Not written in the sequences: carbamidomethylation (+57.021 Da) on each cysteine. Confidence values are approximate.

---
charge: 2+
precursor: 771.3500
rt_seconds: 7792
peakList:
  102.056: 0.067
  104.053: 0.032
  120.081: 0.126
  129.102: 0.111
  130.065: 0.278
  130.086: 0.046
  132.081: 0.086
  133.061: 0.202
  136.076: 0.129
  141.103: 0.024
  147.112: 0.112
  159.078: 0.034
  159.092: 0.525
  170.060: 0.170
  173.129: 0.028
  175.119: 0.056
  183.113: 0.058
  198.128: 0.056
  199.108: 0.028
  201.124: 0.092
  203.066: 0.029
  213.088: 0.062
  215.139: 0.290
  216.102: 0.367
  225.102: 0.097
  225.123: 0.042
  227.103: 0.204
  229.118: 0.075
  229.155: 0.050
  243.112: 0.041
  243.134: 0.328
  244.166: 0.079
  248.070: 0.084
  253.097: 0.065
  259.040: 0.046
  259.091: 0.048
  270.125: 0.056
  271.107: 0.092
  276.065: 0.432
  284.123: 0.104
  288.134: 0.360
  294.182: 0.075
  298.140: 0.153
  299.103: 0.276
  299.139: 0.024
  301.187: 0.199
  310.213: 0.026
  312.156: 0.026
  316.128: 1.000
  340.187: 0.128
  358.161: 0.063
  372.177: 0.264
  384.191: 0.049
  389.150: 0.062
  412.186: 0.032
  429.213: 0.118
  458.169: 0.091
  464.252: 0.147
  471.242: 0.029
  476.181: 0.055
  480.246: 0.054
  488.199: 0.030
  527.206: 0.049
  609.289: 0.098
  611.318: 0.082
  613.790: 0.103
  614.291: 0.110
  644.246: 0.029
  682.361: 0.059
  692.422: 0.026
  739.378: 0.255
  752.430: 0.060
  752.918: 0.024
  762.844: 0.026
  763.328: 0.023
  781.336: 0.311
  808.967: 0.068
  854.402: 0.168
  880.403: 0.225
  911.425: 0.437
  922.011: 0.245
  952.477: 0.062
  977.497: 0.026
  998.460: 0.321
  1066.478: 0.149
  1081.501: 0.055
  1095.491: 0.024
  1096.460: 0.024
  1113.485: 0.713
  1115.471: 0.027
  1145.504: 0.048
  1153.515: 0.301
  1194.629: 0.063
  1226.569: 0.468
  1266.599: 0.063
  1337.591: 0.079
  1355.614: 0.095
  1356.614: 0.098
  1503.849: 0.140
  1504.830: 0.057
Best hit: WELN(deam)SGDGAFYGPK
Est. probability: 0.99
Runners-up: none found
Chemical formula: C71H96N16O23; Mass error: +1.3 ppm; Bonds covered: 13 of 13; Source protein: Threonine--tRNA ligase 1, cytoplasmic (TARS1, P26639); Residues: 530-543; Neutral mass: 1540.685 Da; Residues the ladder does not order: none
Annotation: [(102.056, "immonium E"), (120.081, "immonium F"), (129.102, "y1-18"), (130.086, "y1-17"), (136.076, "immonium Y"), (147.112, "y1"), (159.092, "immonium W"), (201.124, "internal LN(deam)-28"), (203.066, "internal N(deam)S"), (215.139, "internal EL-28"), (225.123, "internal EL-18"), (229.118, "internal LN(deam)"), (243.134, "internal EL"), (244.166, "y2"), (288.134, "a2"), (301.187, "y3"), (316.128, "b2"), (358.161, "internal ELN(deam)"), (429.213, "b3"), (464.252, "y4"), (527.206, "b4-17"), (611.318, "y5"), (613.790, "y12^2"), (614.291, "y12^2 iso1"), (682.361, "y6"), (739.378, "y7"), (762.844, "prec-17^2"), (854.402, "y8"), (911.425, "y9"), (998.460, "y10"), (1096.460, "y11-17"), (1113.485, "y11"), (1226.569, "y12"), (1337.591, "y13-18"), (1355.614, "y13"), (1356.614, "y13 iso1")]
Probable second peptide in the scan: DCISWVGDEGEFK/2 at m/z 771.33, with b2 276.065, y2 294.182, b3 389.150, b4 476.181, y4 480.246, y5 609.289, y7 781.336, y8 880.403, y9 1066.478, y10 1153.515, y11 1266.599

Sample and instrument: The sample was taken from Homo sapiens. Experimental condition: strain: MCF7; material: cell line. The digesting enzyme was trypsin. Note that fragmentation was by HCD.